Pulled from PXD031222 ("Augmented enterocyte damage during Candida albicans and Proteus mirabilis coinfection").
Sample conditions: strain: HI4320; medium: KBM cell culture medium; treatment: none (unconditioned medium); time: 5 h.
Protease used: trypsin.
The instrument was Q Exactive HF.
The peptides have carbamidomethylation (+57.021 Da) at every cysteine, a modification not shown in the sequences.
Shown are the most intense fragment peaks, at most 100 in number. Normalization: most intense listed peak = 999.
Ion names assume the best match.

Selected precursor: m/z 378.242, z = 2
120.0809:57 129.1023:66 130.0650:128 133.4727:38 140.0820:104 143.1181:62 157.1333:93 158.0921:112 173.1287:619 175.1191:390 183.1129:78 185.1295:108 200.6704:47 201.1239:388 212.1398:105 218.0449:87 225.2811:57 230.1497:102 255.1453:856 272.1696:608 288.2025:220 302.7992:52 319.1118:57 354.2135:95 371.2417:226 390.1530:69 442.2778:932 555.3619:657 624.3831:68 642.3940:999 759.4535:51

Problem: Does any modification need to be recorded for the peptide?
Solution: No, none to report.

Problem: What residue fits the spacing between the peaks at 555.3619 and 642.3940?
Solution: The separation is 87.0321, consistent with serine (S) at residue mass 87.0320.

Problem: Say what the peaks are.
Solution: y1+ +R = 175.1191 | y2+ +I = 288.2025 | y5+ +APV = 555.3619 | y6+ +S = 642.3940 | b2+ +IS = 201.1239 | y1-NH3+ = 158.0921 | y6-H2O+ = 624.3831 | b2-H2O+ = 183.1129 | a2+ = 173.1287

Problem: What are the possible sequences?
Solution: ISAPVIR (almost certain, 98%)

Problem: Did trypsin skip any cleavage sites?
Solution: Zero.

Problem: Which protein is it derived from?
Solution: Uncharacterized protein (CAALFM_C110570CA, A0A1D8PEW9, Candida albicans), residues 405 to 411.

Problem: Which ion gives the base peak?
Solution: m/z 642.3940, ion y6+, the last 6 residues (SAPVIR), charge 1+.

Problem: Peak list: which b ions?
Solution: b2.